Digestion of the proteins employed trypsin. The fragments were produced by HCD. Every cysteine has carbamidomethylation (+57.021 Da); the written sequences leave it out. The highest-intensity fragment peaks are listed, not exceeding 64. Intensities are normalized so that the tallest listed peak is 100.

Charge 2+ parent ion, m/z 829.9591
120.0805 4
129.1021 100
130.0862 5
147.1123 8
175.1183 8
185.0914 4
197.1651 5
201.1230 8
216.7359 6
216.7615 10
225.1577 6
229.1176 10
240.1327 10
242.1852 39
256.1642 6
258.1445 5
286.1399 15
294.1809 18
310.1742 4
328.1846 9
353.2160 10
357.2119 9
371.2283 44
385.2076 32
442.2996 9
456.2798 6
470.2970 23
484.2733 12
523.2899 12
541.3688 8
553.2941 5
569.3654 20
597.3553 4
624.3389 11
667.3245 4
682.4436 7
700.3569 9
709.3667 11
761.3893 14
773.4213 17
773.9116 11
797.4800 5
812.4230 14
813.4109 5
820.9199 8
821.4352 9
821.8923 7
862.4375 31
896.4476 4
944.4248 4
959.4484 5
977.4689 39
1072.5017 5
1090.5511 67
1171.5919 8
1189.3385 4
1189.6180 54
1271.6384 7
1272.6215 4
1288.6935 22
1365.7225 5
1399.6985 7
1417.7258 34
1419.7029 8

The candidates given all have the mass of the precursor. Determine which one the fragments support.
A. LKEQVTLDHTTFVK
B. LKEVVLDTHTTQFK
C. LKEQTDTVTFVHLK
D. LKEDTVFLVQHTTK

Answer B: LKEVVLDTHTTQFK. Count the b and y ions that match: 7 for A, 20 for B, 9 for C and 8 for D.

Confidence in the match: very high, 99%
Ion assignments: 147.1123 is y1; 294.1809 is y2; 523.2899 is y4; 624.3389 is y5; 761.3893 is y6; 862.4375 is y7; 977.4689 is y8; 1090.5511 is y9; 1189.6180 is y10; 1288.6935 is y11; 1417.7258 is y12; 709.3667 is y12 2+; 773.4213 is y13 2+; 242.1852 is b2; 371.2283 is b3; 470.2970 is b4; 569.3654 is b5; 682.4436 is b6; 797.4800 is b7; 1365.7225 is b12; 129.1021 is y1-H2O; 130.0862 is y1-NH3; 959.4484 is y8-H2O; 1171.5919 is y10-H2O; 1271.6384 is y11-NH3; 1399.6985 is y12-H2O; 700.3569 is y12-H2O 2+; 225.1577 is b2-NH3; 353.2160 is b3-H2O; 442.2996 is a4; 541.3688 is a5; 821.4352 is prec-NH3 2+; 201.1230 is internal EV-CO; 229.1176 is internal EV; 240.1327 is internal KE-H2O; 258.1445 is internal KE; 310.1742 is internal EVV-H2O; 328.1846 is internal EVV; 357.2119 is internal KEV; 456.2798 is internal KEVV; 120.0805 is imm F